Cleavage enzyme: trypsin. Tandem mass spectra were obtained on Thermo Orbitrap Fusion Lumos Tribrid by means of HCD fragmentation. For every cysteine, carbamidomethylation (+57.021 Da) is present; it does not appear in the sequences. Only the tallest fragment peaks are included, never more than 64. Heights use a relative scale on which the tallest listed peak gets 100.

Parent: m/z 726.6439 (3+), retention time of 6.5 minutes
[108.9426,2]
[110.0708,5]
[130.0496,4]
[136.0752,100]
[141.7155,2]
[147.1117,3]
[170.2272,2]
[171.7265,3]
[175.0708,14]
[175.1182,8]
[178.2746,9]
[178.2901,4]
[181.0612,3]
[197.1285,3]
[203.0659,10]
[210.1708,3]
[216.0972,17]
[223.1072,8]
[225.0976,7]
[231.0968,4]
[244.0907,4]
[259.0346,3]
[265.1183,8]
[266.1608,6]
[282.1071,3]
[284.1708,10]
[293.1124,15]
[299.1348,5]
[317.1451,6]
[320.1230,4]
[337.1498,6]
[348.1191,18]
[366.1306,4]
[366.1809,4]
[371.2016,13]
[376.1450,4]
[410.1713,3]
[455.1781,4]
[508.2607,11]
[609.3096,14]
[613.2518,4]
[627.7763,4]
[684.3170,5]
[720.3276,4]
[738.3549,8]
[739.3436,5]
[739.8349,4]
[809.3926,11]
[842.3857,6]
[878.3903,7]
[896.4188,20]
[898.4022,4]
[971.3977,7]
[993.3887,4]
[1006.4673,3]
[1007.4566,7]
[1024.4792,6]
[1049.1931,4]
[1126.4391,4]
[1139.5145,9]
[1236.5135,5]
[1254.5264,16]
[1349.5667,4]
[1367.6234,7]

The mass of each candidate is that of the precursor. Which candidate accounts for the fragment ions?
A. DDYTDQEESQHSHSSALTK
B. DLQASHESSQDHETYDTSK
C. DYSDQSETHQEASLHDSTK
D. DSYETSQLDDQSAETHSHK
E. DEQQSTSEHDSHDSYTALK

Answer: D
How many b and y ions match? 2 for A, 1 for B, 2 for C, 17 for D and 1 for E.

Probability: 99%
Matched peaks: 110.07 is imm H | 136.08 is imm Y | 147.11 is y1 | 175.07 is a2 | 203.07 is b2 | 216.10 is SQ internal | 225.10 is HS internal | 231.10 is ET internal | 244.09 is DQ internal | 265.12 is YE-CO internal | 266.16 is y2-H2O | 284.17 is y2 | 293.11 is YE internal | 299.13 is TSQ-H2O internal | 317.15 is TSQ internal | 348.12 is b3-H2O | 366.13 is b3 | 371.20 is y3 | 508.26 is y4 | 609.31 is y5 | 627.78 is y11(2+) | 684.32 is y12(2+) | 738.35 is y6 | 739.34 is y13-H2O(2+) | 739.83 is y13-NH3(2+) | 809.39 is y7 | 842.39 is y15(2+) | 896.42 is y8 | 898.40 is y16-NH3(2+) | 1006.47 is y9-H2O | 1007.46 is y9-NH3 | 1024.48 is y9 | 1139.51 is y10 | 1236.51 is y11-H2O | 1254.53 is y11 | 1367.62 is y12